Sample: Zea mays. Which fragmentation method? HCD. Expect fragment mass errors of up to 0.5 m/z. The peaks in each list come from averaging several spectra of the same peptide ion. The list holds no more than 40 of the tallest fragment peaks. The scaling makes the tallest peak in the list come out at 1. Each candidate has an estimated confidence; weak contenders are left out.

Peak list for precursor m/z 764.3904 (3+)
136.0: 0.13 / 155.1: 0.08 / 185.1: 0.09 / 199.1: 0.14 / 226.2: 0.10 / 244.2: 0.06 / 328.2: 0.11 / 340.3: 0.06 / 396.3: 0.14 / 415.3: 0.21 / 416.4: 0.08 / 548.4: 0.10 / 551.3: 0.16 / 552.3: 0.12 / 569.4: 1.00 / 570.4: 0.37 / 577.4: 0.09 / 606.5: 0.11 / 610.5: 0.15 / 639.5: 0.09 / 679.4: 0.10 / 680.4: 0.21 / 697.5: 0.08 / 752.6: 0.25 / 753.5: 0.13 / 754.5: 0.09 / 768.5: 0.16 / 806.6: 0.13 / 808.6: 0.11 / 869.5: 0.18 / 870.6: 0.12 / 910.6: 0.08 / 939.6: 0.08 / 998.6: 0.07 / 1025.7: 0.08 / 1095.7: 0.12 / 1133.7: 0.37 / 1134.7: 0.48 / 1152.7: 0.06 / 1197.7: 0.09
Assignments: 415.3 (y4) | 569.4 (y6) | 697.5 (y7) | 768.5 (y8) | 869.5 (y9) | 998.6 (y10) | 1095.7 (y11) | 548.4 (y11^2) | 1152.7 (y12) | 752.6 (b6) | 1025.7 (b8) | 244.2 (y2-NH3) | 551.3 (y6-H2O) | 679.4 (y7-H2O) | 680.4 (y7-NH3) | 416.4 (y4 isotope) | 570.4 (y6 isotope) | 753.5 (b6 isotope) | 870.6 (y9 isotope)
Interpretation: LLQHLFWSNGPETAQPGPGNK - 99%
Matched intensity: 56%
Residues the ladder does not order: L1-F6, W7-S8, P16-G17, P18-K21